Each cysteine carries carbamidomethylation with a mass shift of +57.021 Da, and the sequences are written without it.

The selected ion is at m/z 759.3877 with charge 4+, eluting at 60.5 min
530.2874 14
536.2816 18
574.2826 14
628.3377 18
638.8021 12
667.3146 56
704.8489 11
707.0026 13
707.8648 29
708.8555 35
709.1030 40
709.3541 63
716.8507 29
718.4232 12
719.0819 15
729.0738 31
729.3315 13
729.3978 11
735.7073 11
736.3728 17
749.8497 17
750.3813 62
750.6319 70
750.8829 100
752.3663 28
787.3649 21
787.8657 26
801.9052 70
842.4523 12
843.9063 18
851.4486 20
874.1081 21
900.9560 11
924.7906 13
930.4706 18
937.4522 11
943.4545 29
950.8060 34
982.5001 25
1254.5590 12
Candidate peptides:
1. LATESAEKPTFGTVVAVGEGREDEETKAL | strong, 90%
Modified residues: none | Precursor mass error: +2.5 ppm | Matched intensity: 33% | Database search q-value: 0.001 | Source protein: 20 kDa chaperonin, chloroplastic (CHLRE_08g358562v5, A0A2K3DG79) | Protein positions: 147-175 | Species: Chlamydomonas reinhardtii
Ion assignments:
- y10^2+, 574.2826
- y11^2+, 638.8021
- y12^2+, 667.3146
- y13^2+, 716.8507
- y14^2+, 752.3663
- y15^2+, 801.9052
- y18^2+, 930.4706
- y21^3+, 735.7073
- y25^3+, 874.1081
- y27^3+, 950.8060
- b17^2+, 851.4486
- b14-18^2+, 707.8648
- b17-18^2+, 842.4523

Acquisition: The analysed material came from Chlamydomonas reinhardtii. Co-fractionation and crosslinking mass spectrometry to discover conserved protein complexes in Chlamydomonas reinhardtii. A native cell extract was separated by size exclusion chromatography. Each fraction was crosslinked with DSSO and digested with trypsin or chymotrypsin, and each digest was run twice. Conditions of this sample: run type: fraction series; strain: UTEX 90; material: whole-cell native extract; treatment: DSSO crosslinking (0.5 mM, 1 hour); extract: size exclusion chromatography fraction of native extract; fraction: SEC fraction 14. Digest: chymotrypsin. For these measurements the instrument was Orbitrap Fusion Lumos and fragmentation was done by CID.